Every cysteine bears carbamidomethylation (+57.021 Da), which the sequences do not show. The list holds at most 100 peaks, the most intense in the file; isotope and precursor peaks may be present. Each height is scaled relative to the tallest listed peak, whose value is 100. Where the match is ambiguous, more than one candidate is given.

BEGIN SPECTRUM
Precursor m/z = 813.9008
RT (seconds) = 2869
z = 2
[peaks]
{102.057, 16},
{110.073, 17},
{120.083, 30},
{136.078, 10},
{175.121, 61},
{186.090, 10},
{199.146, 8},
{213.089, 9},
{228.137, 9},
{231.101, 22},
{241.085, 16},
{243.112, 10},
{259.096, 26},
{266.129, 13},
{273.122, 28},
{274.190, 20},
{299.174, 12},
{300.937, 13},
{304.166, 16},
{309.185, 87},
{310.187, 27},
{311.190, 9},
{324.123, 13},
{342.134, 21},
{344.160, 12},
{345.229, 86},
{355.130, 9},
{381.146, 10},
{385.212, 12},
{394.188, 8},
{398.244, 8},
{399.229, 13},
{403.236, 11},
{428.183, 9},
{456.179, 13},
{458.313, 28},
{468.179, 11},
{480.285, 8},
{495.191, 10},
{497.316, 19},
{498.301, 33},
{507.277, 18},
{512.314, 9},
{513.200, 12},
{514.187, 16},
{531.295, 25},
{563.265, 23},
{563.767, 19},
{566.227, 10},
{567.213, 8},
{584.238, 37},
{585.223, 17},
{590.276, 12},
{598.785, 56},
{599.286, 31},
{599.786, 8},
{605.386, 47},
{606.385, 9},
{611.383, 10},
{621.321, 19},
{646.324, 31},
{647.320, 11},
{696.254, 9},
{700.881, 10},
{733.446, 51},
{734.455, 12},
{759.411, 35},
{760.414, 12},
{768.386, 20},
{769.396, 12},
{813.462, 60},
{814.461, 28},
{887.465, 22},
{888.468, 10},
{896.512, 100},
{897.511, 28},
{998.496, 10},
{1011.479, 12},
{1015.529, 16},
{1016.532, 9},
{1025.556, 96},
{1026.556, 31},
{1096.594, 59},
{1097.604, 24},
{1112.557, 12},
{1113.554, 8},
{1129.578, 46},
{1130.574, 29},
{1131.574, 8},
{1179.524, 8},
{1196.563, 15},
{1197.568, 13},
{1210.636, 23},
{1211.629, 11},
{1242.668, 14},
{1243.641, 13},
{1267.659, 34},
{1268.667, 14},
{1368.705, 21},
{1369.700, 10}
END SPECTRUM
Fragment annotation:
- a1, 102.057
- Imm-F, 120.083
- Imm-Y, 136.078
- y1, 175.121
- internal-NA, 186.090
- a2, 231.101
- b2-H2O, 241.085
- internal-GNA, 243.112
- b2, 259.096
- internal-TGN, 273.122
- y2, 274.190
- b3-H2O, 342.134
- internal-TGNA, 344.160
- y3, 345.229
- y4, 458.313
- b5-H2O, 513.200
- b5-NH3, 514.187
- b6-H2O, 584.238
- b6-NH3, 585.223
- y5, 605.386
- y5 iso1, 606.385
- y6, 733.446
- y6 iso1, 734.455
- y7, 896.512
- y7 iso1, 897.511
- y8, 1025.556
- y8 iso1, 1026.556
- y9, 1096.594
- y9 iso1, 1097.604
- y10, 1210.636
- y11, 1267.659
- y11 iso1, 1268.667
- y12, 1368.705
- y12 iso1, 1369.700
Match: EETGNAEYQFIAVR (99%)
Chemical formula: C71H107N19O25
Error: +11.4 ppm
Share of listed intensity explained: 48%
Bond coverage: 12 of 13
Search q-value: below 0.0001
Protein: NH(3)-dependent NAD(+) synthetase (nadE, A0A7Z8D0T2)
Residues: 70-83

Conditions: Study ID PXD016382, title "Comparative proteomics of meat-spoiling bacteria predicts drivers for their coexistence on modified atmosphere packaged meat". Conditions of this sample: material: bacterial cells; medium: meat simulation medium; time: exponential growth phase. Peptides were produced with trypsin as the protease. MS/MS on Q Exactive HF-X, fragmentation by HCD.